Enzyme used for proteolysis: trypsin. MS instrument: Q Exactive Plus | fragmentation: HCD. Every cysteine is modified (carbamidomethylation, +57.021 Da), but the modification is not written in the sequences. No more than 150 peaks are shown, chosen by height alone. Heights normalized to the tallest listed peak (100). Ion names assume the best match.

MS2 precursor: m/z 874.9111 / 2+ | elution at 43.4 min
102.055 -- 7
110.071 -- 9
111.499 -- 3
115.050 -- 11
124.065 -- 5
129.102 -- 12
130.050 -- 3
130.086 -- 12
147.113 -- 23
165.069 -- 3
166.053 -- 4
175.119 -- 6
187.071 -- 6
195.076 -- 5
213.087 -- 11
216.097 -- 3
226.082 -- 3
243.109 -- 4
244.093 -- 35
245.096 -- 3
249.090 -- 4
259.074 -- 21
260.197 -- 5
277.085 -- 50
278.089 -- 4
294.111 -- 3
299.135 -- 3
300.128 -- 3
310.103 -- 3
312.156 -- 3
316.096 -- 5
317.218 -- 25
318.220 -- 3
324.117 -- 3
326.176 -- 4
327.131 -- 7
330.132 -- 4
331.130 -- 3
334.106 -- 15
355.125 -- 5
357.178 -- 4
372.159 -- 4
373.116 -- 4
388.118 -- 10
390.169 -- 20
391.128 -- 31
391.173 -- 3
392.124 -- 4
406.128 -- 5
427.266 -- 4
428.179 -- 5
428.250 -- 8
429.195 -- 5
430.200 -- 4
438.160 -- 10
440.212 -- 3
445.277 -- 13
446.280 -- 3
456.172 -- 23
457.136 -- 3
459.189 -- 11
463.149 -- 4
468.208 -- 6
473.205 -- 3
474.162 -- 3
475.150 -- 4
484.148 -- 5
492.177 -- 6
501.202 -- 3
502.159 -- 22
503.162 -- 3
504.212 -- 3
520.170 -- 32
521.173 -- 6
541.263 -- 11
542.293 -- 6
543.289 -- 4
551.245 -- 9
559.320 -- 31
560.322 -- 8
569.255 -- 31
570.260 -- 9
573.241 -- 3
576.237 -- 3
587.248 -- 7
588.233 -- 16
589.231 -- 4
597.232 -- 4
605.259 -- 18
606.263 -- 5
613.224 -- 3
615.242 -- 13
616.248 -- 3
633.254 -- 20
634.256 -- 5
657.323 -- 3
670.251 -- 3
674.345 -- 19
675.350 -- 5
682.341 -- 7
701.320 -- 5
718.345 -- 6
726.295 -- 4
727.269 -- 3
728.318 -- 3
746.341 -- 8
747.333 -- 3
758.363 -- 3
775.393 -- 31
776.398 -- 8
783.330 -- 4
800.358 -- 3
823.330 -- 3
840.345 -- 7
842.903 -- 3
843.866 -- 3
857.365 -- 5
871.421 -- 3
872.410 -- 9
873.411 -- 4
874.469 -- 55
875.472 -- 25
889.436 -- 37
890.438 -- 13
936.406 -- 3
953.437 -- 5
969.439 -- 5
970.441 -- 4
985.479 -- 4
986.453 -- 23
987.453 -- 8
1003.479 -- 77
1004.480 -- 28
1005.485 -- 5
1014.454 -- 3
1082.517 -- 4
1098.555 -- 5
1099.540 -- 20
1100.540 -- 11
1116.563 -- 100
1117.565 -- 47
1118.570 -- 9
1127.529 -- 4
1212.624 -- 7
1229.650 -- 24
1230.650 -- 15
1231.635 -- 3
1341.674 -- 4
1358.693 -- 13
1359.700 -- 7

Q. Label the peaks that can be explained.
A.
147.11,y(1)+ +K
260.20,y(2)+ +I
317.22,y(3)+ +G
445.28,y(4)+ +Q
559.32,y(5)+ +N
674.35,y(6)+ +D
775.39,y(7)+ +T
889.44,y(8)+ +N
1003.48,y(9)+ +N
1116.56,y(10)+ +L
1229.65,y(11)+ +I
1358.69,y(12)+ +E
115.05,b(2)+ +GG
244.09,b(3)+ +E
391.13,b(4)+ +M[Oxidation]
520.17,b(5)+ +E
633.25,b(6)+ +I
746.34,b(7)+ +L
129.10,y(1)-H2O+
130.09,y(1)-NH3+
427.27,y(4)-H2O+
428.25,y(4)-NH3+
542.29,y(5)-NH3+
657.32,y(6)-NH3+
758.36,y(7)-NH3+
871.42,y(8)-H2O+
872.41,y(8)-NH3+
986.45,y(9)-NH3+
1098.56,y(10)-H2O+
1099.54,y(10)-NH3+
1212.62,y(11)-NH3+
1341.67,y(12)-NH3+
226.08,b(3)-H2O+
327.13,b(4)-CH4SO+
373.12,b(4)-H2O+
456.17,b(5)-CH4SO+
502.16,b(5)-H2O+
569.26,b(6)-CH4SO+
615.24,b(6)-H2O+
682.34,b(7)-CH4SO+
216.10,a(3)+
492.18,a(5)+
605.26,a(6)+
718.35,a(7)+
187.07,internal-GE
243.11,internal-NQ
249.09,internal-EM[Oxidation]-CO
259.07,internal-EM[Oxidation]-H2O
277.09,internal-EM[Oxidation]
300.13,internal-NQG
316.10,internal-GEM[Oxidation]-H2O
334.11,internal-GEM[Oxidation]
372.16,internal-M[Oxidation]EI-H2O
388.12,internal-EM[Oxidation]E-H2O
390.17,internal-M[Oxidation]EI
406.13,internal-EM[Oxidation]E
463.15,internal-GEM[Oxidation]E
102.06,immonium E
245.10,b(3)+ isotope
278.09,internal-EM[Oxidation] isotope
318.22,y(3)+ isotope
391.17,internal-M[Oxidation]EI isotope
446.28,y(4)+ isotope
503.16,b(5)-H2O+ isotope
521.17,b(5)+ isotope
560.32,y(5)+ isotope
570.26,b(6)-CH4SO+ isotope
606.26,a(6)+ isotope
616.25,b(6)-H2O+ isotope
634.26,b(6)+ isotope
675.35,y(6)+ isotope
776.40,y(7)+ isotope
873.41,y(8)-NH3+ isotope
890.44,y(8)+ isotope
987.45,y(9)-NH3+ isotope
1004.48,y(9)+ isotope
1005.49,y(9)+ 2nd isotope
1100.54,y(10)-NH3+ isotope
1117.57,y(10)+ isotope
1118.57,y(10)+ 2nd isotope
1230.65,y(11)+ isotope
1359.70,y(12)+ isotope

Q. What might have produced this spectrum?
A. GGEM[Oxidation]EILNNTDNQGIK
Est. probability: 99%

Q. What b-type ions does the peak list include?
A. b2, b3, b4, b5, b6 and b7.

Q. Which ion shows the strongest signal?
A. Peak at m/z 1116.563, assigned y(10)+: the last 10 residues (LNNTDNQGIK), charge 1+.